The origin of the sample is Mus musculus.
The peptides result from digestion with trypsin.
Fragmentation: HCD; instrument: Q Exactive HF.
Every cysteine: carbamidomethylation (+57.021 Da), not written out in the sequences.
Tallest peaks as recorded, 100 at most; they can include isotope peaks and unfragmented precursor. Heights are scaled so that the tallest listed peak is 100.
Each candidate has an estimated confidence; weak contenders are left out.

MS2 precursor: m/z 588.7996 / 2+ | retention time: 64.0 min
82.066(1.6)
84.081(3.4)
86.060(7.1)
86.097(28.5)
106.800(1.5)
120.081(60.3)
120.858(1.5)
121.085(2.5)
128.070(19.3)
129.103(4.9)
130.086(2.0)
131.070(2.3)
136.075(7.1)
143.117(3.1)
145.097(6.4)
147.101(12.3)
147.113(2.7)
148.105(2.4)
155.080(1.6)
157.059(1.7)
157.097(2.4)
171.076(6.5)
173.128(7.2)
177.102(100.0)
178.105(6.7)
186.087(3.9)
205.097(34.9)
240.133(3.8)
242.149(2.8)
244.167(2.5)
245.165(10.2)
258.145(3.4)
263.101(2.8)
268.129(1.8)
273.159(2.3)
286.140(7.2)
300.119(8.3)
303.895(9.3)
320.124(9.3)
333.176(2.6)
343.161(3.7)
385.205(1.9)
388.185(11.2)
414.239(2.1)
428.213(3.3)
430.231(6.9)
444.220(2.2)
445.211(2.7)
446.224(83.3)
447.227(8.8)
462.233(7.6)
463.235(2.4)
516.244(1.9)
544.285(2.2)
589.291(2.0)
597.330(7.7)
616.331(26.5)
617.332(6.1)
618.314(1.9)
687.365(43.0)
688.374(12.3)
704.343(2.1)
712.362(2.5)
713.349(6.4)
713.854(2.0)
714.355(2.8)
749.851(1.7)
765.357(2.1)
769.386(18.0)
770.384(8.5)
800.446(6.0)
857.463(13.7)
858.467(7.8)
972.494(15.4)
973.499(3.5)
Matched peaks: 147.113 y1 +K, 333.176 y3 +GE, 446.224 y4 +P(ox), 616.331 y6 +GL, 687.365 y7 +A, 800.446 y8 +L, 857.463 y9 +G, 972.494 y10 +D, 205.097 b2 +GF, 320.124 b3 +D, 129.103 y1-H2O, 130.086 y1-NH3, 258.145 y2-H2O, 428.213 y4-H2O, 177.102 a2, 171.076 internal P(ox)G, 242.149 internal GLA, 263.101 internal FD, 286.140 internal DGL, 300.119 internal P(ox)GE, 84.081 K-NH3 immonium, 86.097 L/I immonium, 120.081 F immonium, 121.085 F immonium 13C, 178.105 a2 13C, 447.227 y4 13C, 617.332 y6 13C, 688.374 y7 13C, 858.467 y9 13C, 973.499 y10 13C
Leading candidate: GFDGLAGLP(ox)GEK (prob. 0.75)